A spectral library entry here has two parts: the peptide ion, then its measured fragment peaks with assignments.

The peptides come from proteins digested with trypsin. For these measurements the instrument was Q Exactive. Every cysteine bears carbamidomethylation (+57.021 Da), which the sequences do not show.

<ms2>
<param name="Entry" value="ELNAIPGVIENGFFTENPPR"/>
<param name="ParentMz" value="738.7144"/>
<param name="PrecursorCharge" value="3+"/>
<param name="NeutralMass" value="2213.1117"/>
<mz>110.0721 115.0870 120.0815 127.0866 129.1029 136.0757 155.0820 158.0924 175.1192 186.0880 187.1439 197.1293 203.1030 205.1019 212.1395 215.1399 225.1241 226.0827 226.1200 226.1556 228.1346 243.1342 244.0940 254.1509 255.1489 272.1730 282.1468 283.1411 299.1718 309.1924 327.1669 337.1877 339.1675 339.2375 352.1993 357.1785 365.1833 367.2341 369.2251 382.2081 410.2046 428.2158 483.2680 496.2805 513.3052 541.3020 594.3032 610.3212 612.3115 667.3462 713.3583 769.3854 860.4280 1007.4813 1064.5212 1093.5885 1161.5386 1178.5646 1289.5928 1290.5725 1307.6033 1420.6877 1421.6548 2106.1938</mz>
<RelativeIntensity>5 9 100 6 15 8 69 12 27 19 9 25 14 5 9 40 19 5 6 21 5 29 6 80 8 6 5 16 19 5 10 5 87 19 38 38 5 17 64 7 27 60 42 26 6 8 5 5 24 6 58 7 91 22 21 11 6 55 6 20 25 5 5 5</RelativeIntensity>
<annotation>"" "" "imm F" "internal PG-CO" "" "" "internal PG" "y1-NH3" "y1" "internal NA" "" "" "" "" "" "a2" "b2-H2O" "internal EN-H2O" "" "" "internal LN" "b2" "internal EN" "internal PGV" "y2-NH3" "y2" "" "" "internal LNA" "" "" "" "b3-H2O" "" "y3-NH3" "b3" "" "internal IPGV" "y3" "" "b4-H2O" "b4" "y4" "internal PGVIE" "a5" "b5" "y5-H2O" "internal PGVIEN" "y5" "" "y6" "" "y7" "" "y9" "" "y10-NH3" "y10" "y11-H2O" "y11-NH3" "y11" "y12" "" ""</annotation>
</ms2>
Conf.: 0.99

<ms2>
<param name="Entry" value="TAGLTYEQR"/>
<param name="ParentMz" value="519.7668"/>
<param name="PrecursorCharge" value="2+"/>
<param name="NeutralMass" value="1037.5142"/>
<mz>101.0718 112.0873 129.1030 141.0657 143.1179 145.0976 147.1132 149.0451 158.0926 167.0558 169.0606 173.0925 175.1195 183.1134 185.0924 186.0879 187.0713 201.1236 211.1077 223.0639 225.0436 228.1339 229.1181 230.1143 239.0952 254.1503 272.1607 281.0518 299.0627 300.1551 301.1143 303.1785 315.2016 344.9771 359.0294 397.1763 414.2022 415.0367 432.2209 456.2126 461.8987 462.2307 483.2292 483.5622 577.7884 595.2858 635.3109 675.8126 696.3334 715.8303 742.3738 773.8665 809.4081 866.4387 928.4723 992.4730 1043.5004 1171.5983 1235.5859 1286.6189 1366.6431 1383.6792 1447.6691 1482.7367</mz>
<RelativeIntensity>5 2 8 3 5 29 3 16 7 39 4 16 13 10 3 15 3 7 4 4 3 5 3 13 9 5 3 11 100 6 5 6 2 23 15 2 4 15 2 2 4 2 5 2 2 8 2 2 27 2 2 2 5 33 36 13 7 37 10 10 13 69 22 10</RelativeIntensity>
<annotation>"imm Q" "imm R-NH3" "" "" "" "a2" "" "" "y1-NH3" "" "" "b2" "y1" "" "" "" "" "" "" "" "" "" "" "b3" "" "internal GLT-H2O" "internal GLT" "" "" "" "" "y2" "" "" "" "" "" "" "y3" "" "" "" "" "" "" "y4" "" "" "y5" "" "" "" "" "y7" "" "" "" "" "" "" "" "" "" ""</annotation>
</ms2>
Conf.: 0.99